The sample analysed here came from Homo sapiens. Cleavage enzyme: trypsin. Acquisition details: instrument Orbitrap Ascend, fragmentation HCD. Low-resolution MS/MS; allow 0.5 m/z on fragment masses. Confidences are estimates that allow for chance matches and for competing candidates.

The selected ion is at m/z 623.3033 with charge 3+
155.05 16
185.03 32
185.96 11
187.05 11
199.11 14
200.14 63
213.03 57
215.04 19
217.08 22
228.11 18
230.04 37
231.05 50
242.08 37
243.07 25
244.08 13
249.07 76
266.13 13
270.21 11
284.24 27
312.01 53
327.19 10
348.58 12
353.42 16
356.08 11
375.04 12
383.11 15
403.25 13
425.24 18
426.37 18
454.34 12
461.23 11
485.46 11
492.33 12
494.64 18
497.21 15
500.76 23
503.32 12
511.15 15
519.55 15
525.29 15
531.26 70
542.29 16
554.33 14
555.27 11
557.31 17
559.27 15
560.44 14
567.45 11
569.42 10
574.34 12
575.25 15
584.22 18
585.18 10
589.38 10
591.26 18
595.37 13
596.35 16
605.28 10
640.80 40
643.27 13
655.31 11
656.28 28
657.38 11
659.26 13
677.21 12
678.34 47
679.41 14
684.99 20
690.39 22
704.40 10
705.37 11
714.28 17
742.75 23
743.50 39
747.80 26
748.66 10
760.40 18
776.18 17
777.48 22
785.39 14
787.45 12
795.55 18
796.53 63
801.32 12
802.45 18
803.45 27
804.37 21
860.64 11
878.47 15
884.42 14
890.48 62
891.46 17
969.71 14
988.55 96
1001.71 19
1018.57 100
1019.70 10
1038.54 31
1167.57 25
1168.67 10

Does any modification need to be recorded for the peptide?
Yes, it bears carbamidomethylation on C8 and a heavy SILAC label on K16.

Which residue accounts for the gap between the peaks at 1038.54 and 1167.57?
The interval measures 129.03 and matches glutamate (E), residue mass 129.04.

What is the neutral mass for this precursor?
Subtract 1.00728 from the m/z and multiply the result by 3: 1866.888 Da.

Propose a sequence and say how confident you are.
EFPDVLEC(cam)TVSHAVEK(+8) 99%

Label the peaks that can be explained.
155.05 y1 | 249.07 a2 | 284.24 y2 | 383.11 y3 | 454.34 y4 | 531.26 y14^3+ | 584.22 y10^2+ | 591.26 y5 | 640.80 y11^2+ | 678.34 y6 | 679.41 y6 iso1 | 690.39 y12^2+ | 743.50 b13^2+ | 747.80 y13^2+ | 777.48 y7 | 796.53 y14^2+ | 878.47 y8 | 1038.54 y9 | 1167.57 y10 | 1168.67 y10 iso1

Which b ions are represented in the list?
b13.

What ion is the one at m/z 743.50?
The ion b13^2+ accounts for m/z 743.50: the first 13 residues (EFPDVLECTVSHA), charge 2+.

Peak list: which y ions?
y1, y2, y3, y4, y5, y6, y7, y8, y9, y10, y11, y12, y13 and y14.

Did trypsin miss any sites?
Count: 0.